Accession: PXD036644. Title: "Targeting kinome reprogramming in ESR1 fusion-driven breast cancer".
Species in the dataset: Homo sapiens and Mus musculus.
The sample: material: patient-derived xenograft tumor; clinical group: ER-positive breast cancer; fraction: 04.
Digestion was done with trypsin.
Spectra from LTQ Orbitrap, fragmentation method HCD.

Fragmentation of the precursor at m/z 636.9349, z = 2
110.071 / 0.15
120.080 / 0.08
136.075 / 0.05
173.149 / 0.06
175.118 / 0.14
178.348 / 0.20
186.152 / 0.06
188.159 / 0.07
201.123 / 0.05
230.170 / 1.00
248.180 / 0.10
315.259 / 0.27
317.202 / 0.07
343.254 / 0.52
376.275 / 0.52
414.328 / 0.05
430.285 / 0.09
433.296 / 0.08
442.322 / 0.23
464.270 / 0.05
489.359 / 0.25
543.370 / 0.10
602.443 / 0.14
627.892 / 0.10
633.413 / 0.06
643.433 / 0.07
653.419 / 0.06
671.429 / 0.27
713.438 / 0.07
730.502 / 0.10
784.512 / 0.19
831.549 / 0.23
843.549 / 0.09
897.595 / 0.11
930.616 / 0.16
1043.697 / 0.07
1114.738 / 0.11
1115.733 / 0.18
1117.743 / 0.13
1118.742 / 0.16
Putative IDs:
- (tmt)-LVTQIIK(tmt) [0.70]
- (tmt)-LVTQLLK(tmt) [0.25]
Leucine and isoleucine cannot be told apart here.
Neutral mass: 1271.855 Da
Peak identities (first sequence):
110.071 / 0.15 unknown
120.080 / 0.08 unknown
136.075 / 0.05 unknown
173.149 / 0.06 unknown
175.118 / 0.14 unknown
178.348 / 0.20 unknown
186.152 / 0.06 unknown
188.159 / 0.07 unknown
201.123 / 0.05 internal-VT
230.170 / 1.00 intact tag
248.180 / 0.10 unknown
315.259 / 0.27 a1
317.202 / 0.07 unknown
343.254 / 0.52 b1
376.275 / 0.52 y1
414.328 / 0.05 a2
430.285 / 0.09 unknown
433.296 / 0.08 unknown
442.322 / 0.23 b2
464.270 / 0.05 unknown
489.359 / 0.25 y2
543.370 / 0.10 b3
602.443 / 0.14 y3
627.892 / 0.10 unknown
633.413 / 0.06 unknown
643.433 / 0.07 a4
653.419 / 0.06 b4-H2O
671.429 / 0.27 b4
713.438 / 0.07 unknown
730.502 / 0.10 y4
784.512 / 0.19 b5
831.549 / 0.23 y5
843.549 / 0.09 unknown
897.595 / 0.11 b6
930.616 / 0.16 y6
1043.697 / 0.07 unknown
1114.738 / 0.11 unknown
1115.733 / 0.18 unknown
1117.743 / 0.13 unknown
1118.742 / 0.16 unknown